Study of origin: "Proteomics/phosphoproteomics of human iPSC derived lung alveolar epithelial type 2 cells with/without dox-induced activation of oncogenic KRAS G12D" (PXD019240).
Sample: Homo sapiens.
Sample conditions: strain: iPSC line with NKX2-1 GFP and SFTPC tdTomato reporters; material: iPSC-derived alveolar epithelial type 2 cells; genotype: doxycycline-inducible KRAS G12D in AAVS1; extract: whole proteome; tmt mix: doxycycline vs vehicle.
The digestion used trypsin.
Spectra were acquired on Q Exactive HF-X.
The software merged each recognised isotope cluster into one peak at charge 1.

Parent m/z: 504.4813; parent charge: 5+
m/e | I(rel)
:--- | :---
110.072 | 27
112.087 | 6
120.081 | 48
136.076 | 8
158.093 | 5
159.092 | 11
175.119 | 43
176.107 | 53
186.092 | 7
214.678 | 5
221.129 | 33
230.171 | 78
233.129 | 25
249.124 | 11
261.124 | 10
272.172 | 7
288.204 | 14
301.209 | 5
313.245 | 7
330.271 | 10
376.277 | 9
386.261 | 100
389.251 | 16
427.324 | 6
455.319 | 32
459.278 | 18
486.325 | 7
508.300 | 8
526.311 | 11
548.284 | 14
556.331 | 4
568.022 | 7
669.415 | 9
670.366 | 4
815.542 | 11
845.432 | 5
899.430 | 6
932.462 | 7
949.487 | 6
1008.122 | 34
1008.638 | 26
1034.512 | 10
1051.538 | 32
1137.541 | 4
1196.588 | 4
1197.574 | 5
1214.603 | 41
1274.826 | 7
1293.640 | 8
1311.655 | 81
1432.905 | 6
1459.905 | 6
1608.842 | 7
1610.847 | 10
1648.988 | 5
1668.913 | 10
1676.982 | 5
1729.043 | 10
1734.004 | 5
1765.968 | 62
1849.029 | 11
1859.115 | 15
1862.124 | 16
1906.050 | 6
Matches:
#1 (tmt)-AAK(tmt)K(tmt)GMWSEGN(deam)GSHTIR	95%
Mods: a TMT 6/10/11-plex tag on the N-terminus, a TMT 6/10/11-plex tag on K3, a TMT 6/10/11-plex tag on K4 and deamidation on N11
Formula: C101[13C]12H183N28[15N]3O31S
Calculated mass: 2517.3731 Da
Intensity explained: 28%
Bond coverage: 10 of 16
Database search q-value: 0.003
Order not shown by the fragments: A2-M6, W7-E9
Fragment matches: 230.171: whole tag | 176.107: y4^3 | 175.119: y1 | 110.072: Imm-H | 389.251: y3 | 288.204: y2 | 159.092: Imm-W | 526.311: y4 | 1849.029: b11 | 508.300: y4-H2O | 1274.826: b6 | 112.087: Imm-R-NH3 | 1906.050: b12 | 1676.982: b9 | 158.093: y1-NH3 | 301.209: b1 | 1734.004: b10 | 1648.988: a9 | 670.366: y6